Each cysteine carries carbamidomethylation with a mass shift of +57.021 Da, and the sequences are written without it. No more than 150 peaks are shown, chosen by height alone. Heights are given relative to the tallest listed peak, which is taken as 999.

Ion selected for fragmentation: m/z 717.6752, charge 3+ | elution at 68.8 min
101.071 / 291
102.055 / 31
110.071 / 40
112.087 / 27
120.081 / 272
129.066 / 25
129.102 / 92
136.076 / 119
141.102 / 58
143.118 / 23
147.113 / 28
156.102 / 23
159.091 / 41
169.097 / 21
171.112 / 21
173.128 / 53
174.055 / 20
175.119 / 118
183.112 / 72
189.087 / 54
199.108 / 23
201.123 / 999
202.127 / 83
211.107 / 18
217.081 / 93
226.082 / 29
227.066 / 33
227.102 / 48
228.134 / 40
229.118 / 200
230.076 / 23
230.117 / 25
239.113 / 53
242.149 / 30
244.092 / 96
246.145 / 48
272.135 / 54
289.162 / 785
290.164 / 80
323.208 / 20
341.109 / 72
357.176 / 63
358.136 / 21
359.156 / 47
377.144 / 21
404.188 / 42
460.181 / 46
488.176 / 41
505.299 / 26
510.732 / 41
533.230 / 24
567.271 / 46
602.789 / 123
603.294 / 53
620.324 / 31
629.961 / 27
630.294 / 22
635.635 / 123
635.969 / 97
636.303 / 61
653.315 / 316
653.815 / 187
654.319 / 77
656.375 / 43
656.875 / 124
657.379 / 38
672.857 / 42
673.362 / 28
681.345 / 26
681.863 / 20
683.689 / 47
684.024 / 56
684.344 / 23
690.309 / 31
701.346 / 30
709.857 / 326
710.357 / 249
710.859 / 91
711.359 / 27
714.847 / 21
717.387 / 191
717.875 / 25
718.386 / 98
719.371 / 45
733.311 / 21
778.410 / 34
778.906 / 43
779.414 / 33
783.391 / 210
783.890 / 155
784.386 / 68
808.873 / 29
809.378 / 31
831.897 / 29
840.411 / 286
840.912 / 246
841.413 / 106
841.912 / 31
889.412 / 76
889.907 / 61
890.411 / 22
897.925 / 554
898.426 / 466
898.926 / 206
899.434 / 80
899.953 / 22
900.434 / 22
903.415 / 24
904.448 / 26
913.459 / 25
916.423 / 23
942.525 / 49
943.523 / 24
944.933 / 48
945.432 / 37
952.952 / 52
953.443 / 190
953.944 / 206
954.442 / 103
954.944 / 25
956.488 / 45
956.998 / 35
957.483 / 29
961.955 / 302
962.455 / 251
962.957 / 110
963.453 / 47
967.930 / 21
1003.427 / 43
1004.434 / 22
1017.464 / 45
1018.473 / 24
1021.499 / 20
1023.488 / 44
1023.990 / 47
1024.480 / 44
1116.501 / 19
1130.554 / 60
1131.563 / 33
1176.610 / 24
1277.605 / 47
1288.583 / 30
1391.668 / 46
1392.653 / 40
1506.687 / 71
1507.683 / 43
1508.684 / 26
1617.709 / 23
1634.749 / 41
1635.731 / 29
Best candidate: DLQDNFLTALAMREEDNR (0.99)
Formula: C89H143N27O33S
Calculated mass: 2150.0062 Da
Bonds covered: 13 of 17
From protein: Cilia- and flagella-associated protein 299 (CFAP299, Q6V702)
Organism: Homo sapiens
Neutral mass: 2150.004 Da
Interpreted peaks:
  101.071 immonium Q
  102.055 immonium E
  112.087 immonium R-NH3
  120.081 immonium F
  175.119 y1
  201.123 a2
  202.127 a2 isotope
  211.107 b2-H2O
  229.118 b2
  230.076 internal DN
  242.149 internal LQ
  244.092 internal QD
  272.135 y2-NH3
  289.162 y2
  290.164 y2 isotope
  357.176 b3
  358.136 internal QDN
  377.144 internal DNF
  404.188 y3
  510.732 y8++
  533.230 y4
  567.271 y9++
  602.789 y10++
  603.294 y10++ isotope
  653.315 y11++
  653.815 y11++ isotope
  654.319 y11++ 2nd isotope
  701.346 y12-NH3++
  709.857 y12++
  710.357 y12++ isotope
  710.859 y12++ 2nd isotope
  711.359 y12++ 3rd isotope
  733.311 b6
  783.391 y13++
  783.890 y13++ isotope
  784.386 y13++ 2nd isotope
  831.897 y14-NH3++
  840.411 y14++
  840.912 y14++ isotope
  841.413 y14++ 2nd isotope
  841.912 y14++ 3rd isotope
  889.412 y15-NH3++
  889.907 y15-NH3++ isotope
  890.411 y15-NH3++ 2nd isotope
  897.925 y15++
  898.426 y15++ isotope
  898.926 y15++ 2nd isotope
  899.434 y15++ 3rd isotope
  952.952 y16-H2O++
  953.443 y16-NH3++
  953.944 y16-NH3++ isotope
  954.442 y16-NH3++ 2nd isotope
  954.944 y16-NH3++ 3rd isotope
  961.955 y16++
  962.455 y16++ isotope
  962.957 y16++ 2nd isotope
  963.453 y16++ 3rd isotope
  1003.427 y8-NH3
  1004.434 y8-NH3 isotope
  1116.501 y9-NH3
  1288.583 y11-NH3

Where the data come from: Species sampled: Homo sapiens. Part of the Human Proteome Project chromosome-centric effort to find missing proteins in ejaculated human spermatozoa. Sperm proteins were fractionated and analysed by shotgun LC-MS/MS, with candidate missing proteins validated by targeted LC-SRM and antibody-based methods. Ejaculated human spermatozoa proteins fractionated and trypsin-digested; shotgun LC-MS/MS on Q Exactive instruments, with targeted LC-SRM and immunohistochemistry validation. Experimental condition: material: ejaculated spermatozoa. Peptides were generated by digestion with trypsin. The experiment used HCD for fragmentation.